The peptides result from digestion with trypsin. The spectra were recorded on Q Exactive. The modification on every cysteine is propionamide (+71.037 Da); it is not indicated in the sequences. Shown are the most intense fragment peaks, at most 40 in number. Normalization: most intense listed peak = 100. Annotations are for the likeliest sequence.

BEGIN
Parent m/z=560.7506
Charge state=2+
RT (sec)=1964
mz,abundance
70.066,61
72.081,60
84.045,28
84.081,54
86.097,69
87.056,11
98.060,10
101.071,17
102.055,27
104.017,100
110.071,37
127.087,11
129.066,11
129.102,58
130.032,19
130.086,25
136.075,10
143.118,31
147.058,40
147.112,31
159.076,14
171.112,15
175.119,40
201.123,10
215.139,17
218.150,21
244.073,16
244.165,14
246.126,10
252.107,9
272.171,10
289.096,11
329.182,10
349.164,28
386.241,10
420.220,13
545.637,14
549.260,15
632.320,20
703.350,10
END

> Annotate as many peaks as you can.
84.05 imm(E-H2O); 84.08 imm(K-NH3); 86.10 imm(L/I); 87.06 imm(N); 102.06 imm(E); 129.10 y1-H2O; 130.09 y1-NH3; 147.06 a1; 147.11 y1; 201.12 y2-NH3; 218.15 y2; 289.10 b2; 329.18 y3-H2O; 632.32 y6

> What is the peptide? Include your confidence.
CNEAGDIEAK - 99%

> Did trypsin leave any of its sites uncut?
It has none.

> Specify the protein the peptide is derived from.
Protein FRG1 (FRG1, Q14331), residues 159 to 168.